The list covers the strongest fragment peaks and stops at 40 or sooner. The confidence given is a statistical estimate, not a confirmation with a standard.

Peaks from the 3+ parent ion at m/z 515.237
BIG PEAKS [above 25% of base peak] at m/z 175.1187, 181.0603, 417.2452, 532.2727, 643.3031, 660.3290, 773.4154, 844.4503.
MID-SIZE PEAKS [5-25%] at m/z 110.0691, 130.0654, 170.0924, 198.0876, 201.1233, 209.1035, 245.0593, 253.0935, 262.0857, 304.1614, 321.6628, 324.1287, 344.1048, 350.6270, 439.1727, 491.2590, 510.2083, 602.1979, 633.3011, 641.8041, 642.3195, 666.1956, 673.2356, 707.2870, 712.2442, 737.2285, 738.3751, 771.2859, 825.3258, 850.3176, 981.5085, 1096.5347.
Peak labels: {"immonium H": 110.07, "y1": 175.12, "b2-CH4SO": 198.09, "HA internal": 209.10, "b2-NH3": 245.06, "DH internal": 253.09, "b2": 262.09, "y2": 304.16, "y5-H2O^2+": 321.66, "DHA internal": 324.13, "b5^2+": 350.63, "y3": 417.25, "WDH internal": 439.17, "y8^2+": 491.26, "WDHA internal": 510.21, "y4": 532.27, "y10-NH3^2+": 633.30, "y5-H2O": 642.32, "y5-NH3": 643.30, "y5": 660.33, "b6-CH4SO": 707.29, "b6": 771.29, "y6": 773.42, "y7": 844.45, "y8": 981.51, "y9": 1096.53}
Ranking:
1. NM[+15.9949]WDHALQDIER (0.99)
Chemical formula: C65H98N20O22S; Explained intensity: 81%; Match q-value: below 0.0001; Protein: Actin-like ATPase domain-containing protein (SMACR_05288, A0A8S8ZKZ6); Species: Sordaria macrospora; Order not shown by the fragments: N1-M2

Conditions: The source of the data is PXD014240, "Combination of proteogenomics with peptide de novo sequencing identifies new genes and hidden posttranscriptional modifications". Species sampled: Sordaria macrospora. Recorded for this sample: strain: R19027 (wild type); genotype: wild type; genome: PRJNA391581; material: mycelium; time: 7 days; medium: BMM liquid medium; method: trypsin digestion, pH 8. The enzyme used for digestion was trypsin.